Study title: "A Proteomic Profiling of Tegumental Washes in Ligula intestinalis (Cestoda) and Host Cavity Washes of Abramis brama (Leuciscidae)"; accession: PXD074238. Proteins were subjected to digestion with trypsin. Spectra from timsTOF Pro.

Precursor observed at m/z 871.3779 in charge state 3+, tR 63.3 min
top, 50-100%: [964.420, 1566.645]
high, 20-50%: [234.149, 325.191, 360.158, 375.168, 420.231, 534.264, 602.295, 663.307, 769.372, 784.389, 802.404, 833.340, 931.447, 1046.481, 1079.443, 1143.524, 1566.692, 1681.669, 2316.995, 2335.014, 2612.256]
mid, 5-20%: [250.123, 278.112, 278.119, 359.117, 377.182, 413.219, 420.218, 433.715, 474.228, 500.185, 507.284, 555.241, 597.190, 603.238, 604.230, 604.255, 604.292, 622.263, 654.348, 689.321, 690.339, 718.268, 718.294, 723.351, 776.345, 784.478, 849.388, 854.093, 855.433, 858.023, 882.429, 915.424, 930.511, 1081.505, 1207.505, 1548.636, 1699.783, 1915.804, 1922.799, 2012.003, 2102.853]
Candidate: NYPVQSIEDPFDQDDWENWSK
Chance of being right: 99%
Modified residues: none; Molecular formula: C117H158N28O41; Matched intensity: 63%; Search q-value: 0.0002
Marked peaks:
- 234.15: y2
- 420.22: y3
- 534.26: y4
- 663.31: y5
- 849.39: y6
- 964.42: y7
- 1079.44: y8
- 1207.51: y9
- 604.26: y9²⁺
- 1566.65: y12
- 1681.67: y13
- 2335.01: y19
- 278.11: b2
- 375.17: b3
- 474.23: b4
- 602.30: b5
- 689.32: b6
- 802.40: b7
- 931.45: b8
- 1046.48: b9
- 1143.52: b10
- 1548.64: y12-H2O
- 2317.00: y19-H2O
- 784.39: b7-H2O
- 250.12: a2
- 359.12: DQD internal
- 603.24: PFDQD internal
- 654.35: PVQSIE internal
- 718.27: PFDQDD internal